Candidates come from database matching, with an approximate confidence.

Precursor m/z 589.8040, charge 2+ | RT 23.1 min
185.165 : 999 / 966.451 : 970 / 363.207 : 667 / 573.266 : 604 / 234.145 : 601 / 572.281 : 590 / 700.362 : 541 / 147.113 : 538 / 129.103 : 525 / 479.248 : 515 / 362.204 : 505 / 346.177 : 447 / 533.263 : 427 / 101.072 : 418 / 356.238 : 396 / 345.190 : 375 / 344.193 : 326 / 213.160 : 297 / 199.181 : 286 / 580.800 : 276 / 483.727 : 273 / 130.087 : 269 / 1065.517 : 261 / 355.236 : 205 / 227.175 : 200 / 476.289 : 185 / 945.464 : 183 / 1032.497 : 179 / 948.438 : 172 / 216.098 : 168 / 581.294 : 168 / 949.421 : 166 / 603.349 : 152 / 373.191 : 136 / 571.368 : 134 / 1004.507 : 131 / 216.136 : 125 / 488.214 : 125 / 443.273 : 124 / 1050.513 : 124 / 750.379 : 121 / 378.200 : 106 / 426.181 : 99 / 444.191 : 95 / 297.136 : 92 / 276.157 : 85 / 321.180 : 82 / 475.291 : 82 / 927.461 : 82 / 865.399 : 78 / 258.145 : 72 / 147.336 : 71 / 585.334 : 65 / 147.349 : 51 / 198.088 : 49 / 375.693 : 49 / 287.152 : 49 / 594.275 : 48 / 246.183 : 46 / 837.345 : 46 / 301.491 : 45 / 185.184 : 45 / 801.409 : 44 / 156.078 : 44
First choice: IVTDRDTGSSK (near certain, 99%)
Modifications: none
Molecular formula: C47H83N15O20
Monoisotopic mass: 1177.5939 Da
Bonds covered: 10 of 10
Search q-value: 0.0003
Protein: Nucleolin (NCL, P15771)
Protein positions: 581-591
Observed mass: 1177.593 Da
Residues whose order the peaks leave open: none
Annotated peaks: {"185.165": "a2", "966.451": "y9", "234.145": "y2", "700.362": "b6", "147.113": "y1", "129.103": "y1-H2O", "479.248": "y5", "533.263": "y10++", "213.160": "b2", "580.800": "p-H2O++", "483.727": "y9++", "130.087": "y1-NH3", "1065.517": "y10", "945.464": "b9", "1032.497": "b10", "948.438": "y9-H2O", "581.294": "p-NH3++", "949.421": "y9-NH3", "1004.507": "a10", "216.136": "y2-H2O", "488.214": "internal TDRD", "750.379": "y7", "378.200": "y4", "321.180": "y3", "927.461": "b9-H2O", "865.399": "y8", "585.334": "b5", "375.693": "y7++", "594.275": "y6", "801.409": "b7"}

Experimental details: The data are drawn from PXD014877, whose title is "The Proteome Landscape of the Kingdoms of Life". The protein sample was treated with trypsin for digestion. Precursors were fragmented using HCD; instrument: Q Exactive.